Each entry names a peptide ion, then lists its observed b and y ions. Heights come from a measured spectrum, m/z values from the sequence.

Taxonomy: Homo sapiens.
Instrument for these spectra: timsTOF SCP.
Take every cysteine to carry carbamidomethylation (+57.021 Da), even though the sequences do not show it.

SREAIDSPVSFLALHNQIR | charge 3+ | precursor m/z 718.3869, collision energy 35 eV
	ion at 288.203, 59 <y2>
	ion at 334.185, 72 <y5²⁺>
	ion at 390.727, 67 <y6²⁺>
	ion at 426.246, 56 <y7²⁺>
	ion at 428.712, 40 <b8²⁺>
	ion at 482.788, 63 <y8²⁺>
	ion at 530.305, 44 <y4>
	ion at 556.322, 44 <y9²⁺>
	ion at 599.838, 100 <y10²⁺>
	ion at 651.838, 54 <b12²⁺>
	ion at 667.363, 20 <y5>
	ion at 687.357, 35 <b13²⁺>
	ion at 697.899, 54 <y12²⁺>
	ion at 759.363, 41 <b7>
	ion at 780.448, 18 <y6>
	ion at 851.485, 29 <y7>
	ion at 869.450, 50 <b16²⁺>
	ion at 955.484, 59 <b9>
	ion at 1486.790, 22 <b14>

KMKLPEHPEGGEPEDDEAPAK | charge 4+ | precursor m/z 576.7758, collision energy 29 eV
	ion at 260.143, 47 <b2>
	ion at 315.203, 46 <y3>
	ion at 373.172, 45 <y7²⁺>
	ion at 386.240, 50 <y4>
	ion at 388.238, 34 <b3>
	ion at 432.742, 49 <b7²⁺>
	ion at 486.219, 69 <y9²⁺>
	ion at 501.322, 47 <b4>
	ion at 515.282, 37 <y5>
	ion at 545.789, 27 <b9²⁺>
	ion at 550.741, 95 <y10²⁺>
	ion at 574.300, 45 <b10²⁺>
	ion at 598.375, 17 <b5>
	ion at 602.811, 65 <b11²⁺>
	ion at 630.309, 29 <y6>
	ion at 667.332, 100 <b12²⁺>
	ion at 715.858, 60 <b13²⁺>
	ion at 727.417, 50 <b6>
	ion at 745.336, 45 <y7>
	ion at 780.380, 67 <b14²⁺>
	ion at 864.476, 41 <b7>
	ion at 874.379, 44 <y8>
	ion at 895.407, 31 <b16²⁺>
	ion at 971.432, 43 <y9>

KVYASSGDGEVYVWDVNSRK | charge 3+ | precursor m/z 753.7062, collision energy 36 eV
	ion at 303.214, 45 <y2>
	ion at 390.246, 48 <y3>
	ion at 433.206, 77 <b9²⁺>
	ion at 452.735, 100 <y7²⁺>
	ion at 462.271, 56 <b4>
	ion at 504.289, 50 <y4>
	ion at 583.801, 43 <y9²⁺>
	ion at 628.793, 70 <b12²⁺>
	ion at 718.384, 48 <y6>
	ion at 726.367, 7 <y12²⁺>
	ion at 865.405, 47 <b9>
	ion at 904.464, 90 <y7>
	ion at 994.448, 45 <b10>
	ion at 1166.595, 28 <y9>
	ion at 1355.648, 12 <b13>

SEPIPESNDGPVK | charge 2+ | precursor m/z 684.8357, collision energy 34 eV
	ion at 217.082, 4 <b2>
	ion at 314.135, 30 <b3>
	ion at 343.234, 2 <y3>
	ion at 400.255, 8 <y4>
	ion at 427.219, 11 <b4>
	ion at 515.282, 3 <y5>
	ion at 524.271, 2 <b5>
	ion at 629.325, 4 <y6>
	ion at 653.314, 2 <b6>
	ion at 716.357, 8 <y7>
	ion at 740.346, 3 <b7>
	ion at 845.400, 5 <y8>
	ion at 854.389, 1 <b8>
	ion at 942.453, 100 <y9>
	ion at 969.416, 2 <b9>
	ion at 1055.537, 2 <y10>
	ion at 1152.589, 7 <y11>
	ion at 1222.559, 1 <b12>